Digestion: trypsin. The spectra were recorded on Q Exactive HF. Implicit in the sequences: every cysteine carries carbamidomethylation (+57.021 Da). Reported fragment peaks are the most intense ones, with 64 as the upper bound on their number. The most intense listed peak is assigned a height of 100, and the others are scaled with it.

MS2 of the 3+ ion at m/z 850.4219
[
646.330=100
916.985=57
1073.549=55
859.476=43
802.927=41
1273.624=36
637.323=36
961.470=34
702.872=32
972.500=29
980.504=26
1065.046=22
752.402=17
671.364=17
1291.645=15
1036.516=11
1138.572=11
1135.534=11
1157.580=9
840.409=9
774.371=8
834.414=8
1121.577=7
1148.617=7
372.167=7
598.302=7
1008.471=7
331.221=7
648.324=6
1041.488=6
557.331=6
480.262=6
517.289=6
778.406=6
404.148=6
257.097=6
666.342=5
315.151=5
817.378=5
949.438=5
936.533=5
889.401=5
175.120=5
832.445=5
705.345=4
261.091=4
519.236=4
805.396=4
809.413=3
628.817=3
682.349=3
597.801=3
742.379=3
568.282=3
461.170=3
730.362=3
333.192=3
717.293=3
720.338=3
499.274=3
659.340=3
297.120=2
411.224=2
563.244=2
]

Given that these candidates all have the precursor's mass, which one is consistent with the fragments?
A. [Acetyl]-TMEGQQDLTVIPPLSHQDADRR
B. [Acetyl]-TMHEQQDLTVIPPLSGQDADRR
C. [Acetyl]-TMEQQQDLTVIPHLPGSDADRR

Candidate A: [Acetyl]-TMEGQQDLTVIPPLSHQDADRR.

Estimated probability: 99%
Fragment matches:
175.120  y1
331.221  y2
517.289  y4
597.801  y10^2
1291.645  y11
646.330  y11^2
702.872  y12^2
752.402  y13^2
802.927  y14^2
859.476  y15^2
916.985  y16^2
1073.549  y19^2
404.148  b3
461.170  b4
717.293  b6
499.274  y4-H2O
1273.624  y11-H2O
637.323  y11-H2O^2
972.500  y17-NH3^2
1036.516  y18-NH3^2
1065.046  y19-NH3^2
257.097  b2-H2O
1008.471  b18-NH3^2
261.091  ME internal